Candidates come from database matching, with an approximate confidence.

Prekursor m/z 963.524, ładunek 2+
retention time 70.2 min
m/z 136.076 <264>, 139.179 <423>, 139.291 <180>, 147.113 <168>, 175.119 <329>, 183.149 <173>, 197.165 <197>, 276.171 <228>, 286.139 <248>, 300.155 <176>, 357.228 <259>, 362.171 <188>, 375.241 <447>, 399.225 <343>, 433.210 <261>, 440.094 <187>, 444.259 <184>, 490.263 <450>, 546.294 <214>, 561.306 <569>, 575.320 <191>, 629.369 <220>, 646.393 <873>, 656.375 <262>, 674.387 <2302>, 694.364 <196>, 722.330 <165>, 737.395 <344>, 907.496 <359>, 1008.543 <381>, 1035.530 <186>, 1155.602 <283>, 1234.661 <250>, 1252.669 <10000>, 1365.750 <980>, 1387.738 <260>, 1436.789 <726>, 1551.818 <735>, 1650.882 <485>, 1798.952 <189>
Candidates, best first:
1) KFVDALPFTAVSFTAVGR (0.99)
Formula: C91H140N22O24
Share of listed intensity explained: 85%
Bond coverage: 9 of 17
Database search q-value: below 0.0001
Neutral mass: 1925.033 Da
Ions assigned: 1252.67 [y12]; 674.39 [b6]; 1365.75 [y13]; 646.39 [a6]; 1551.82 [y15]; 1436.79 [y14]; 561.31 [b5]; 1650.88 [y16]; 490.26 [b4]; 375.24 [b3]; 1008.54 [y10]; 907.50 [y9]; 737.40 [y7]; 399.23 [int. VDAL]; 175.12 [y1]; 656.38 [b6-18]; 433.21 [int. FVDA]; 357.23 [b3-18]; 1234.66 [y12-18]; 286.14 [int. VDA]; 276.17 [b2]; 362.17 [int. FVD]; 300.16 [int. DAL]

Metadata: Biological source: Maribacter sp. MAR_2009_72. Cells pelleted, bead-beating lysis, short SDS-PAGE run, in-gel trypsin digestion, C18 desalting; EASY-nLC 1200 with self-packed C18 column, 85 min gradient, Q Exactive HF data-dependent top 15 acquisition, label-free quantification. Proteolytic enzyme: trypsin. Mass spectrometer Q Exactive HF, fragmentation HCD.